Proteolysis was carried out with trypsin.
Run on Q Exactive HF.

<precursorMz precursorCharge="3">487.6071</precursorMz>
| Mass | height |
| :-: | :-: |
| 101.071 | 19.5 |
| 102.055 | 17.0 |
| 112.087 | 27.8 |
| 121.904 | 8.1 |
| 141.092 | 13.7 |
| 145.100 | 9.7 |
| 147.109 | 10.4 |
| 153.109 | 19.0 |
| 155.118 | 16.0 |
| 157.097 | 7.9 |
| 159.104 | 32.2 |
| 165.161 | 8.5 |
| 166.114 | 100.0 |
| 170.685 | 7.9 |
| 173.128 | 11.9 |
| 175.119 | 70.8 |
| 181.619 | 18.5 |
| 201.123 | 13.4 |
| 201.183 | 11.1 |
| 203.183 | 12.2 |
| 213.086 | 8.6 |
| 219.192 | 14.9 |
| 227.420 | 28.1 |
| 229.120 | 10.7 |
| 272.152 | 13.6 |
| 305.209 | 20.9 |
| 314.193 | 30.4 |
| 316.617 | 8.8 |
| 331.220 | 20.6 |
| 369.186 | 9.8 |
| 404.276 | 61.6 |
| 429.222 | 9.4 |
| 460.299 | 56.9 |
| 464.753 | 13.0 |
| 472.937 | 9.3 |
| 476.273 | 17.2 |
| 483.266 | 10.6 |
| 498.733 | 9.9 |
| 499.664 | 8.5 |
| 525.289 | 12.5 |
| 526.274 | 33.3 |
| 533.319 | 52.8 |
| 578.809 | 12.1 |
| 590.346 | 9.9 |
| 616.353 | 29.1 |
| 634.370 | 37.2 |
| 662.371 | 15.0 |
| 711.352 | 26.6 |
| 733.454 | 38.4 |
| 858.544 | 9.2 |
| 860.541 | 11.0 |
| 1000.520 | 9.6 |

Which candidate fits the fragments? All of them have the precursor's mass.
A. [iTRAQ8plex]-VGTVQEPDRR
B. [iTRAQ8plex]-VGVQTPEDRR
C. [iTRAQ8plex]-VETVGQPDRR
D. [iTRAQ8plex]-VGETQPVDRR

Select C ([iTRAQ8plex]-VETVGQPDRR).

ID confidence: 0.99
Marked peaks: {"175.12": "y1", "331.22": "y2", "166.11": "y2^2", "272.15": "y4^2", "464.75": "y8^2", "404.28": "b1", "533.32": "b2", "634.37": "b3", "733.45": "b4", "314.19": "y2-NH3", "429.22": "y3-NH3", "525.29": "y4-H2O", "526.27": "y4-NH3", "711.35": "y6-NH3", "616.35": "b3-H2O", "157.10": "int. VG", "173.13": "int. TV-CO", "201.12": "int. TV", "213.09": "int. PD", "369.19": "int. PDR", "101.07": "imm Q", "102.06": "imm E", "112.09": "imm R-NH3"}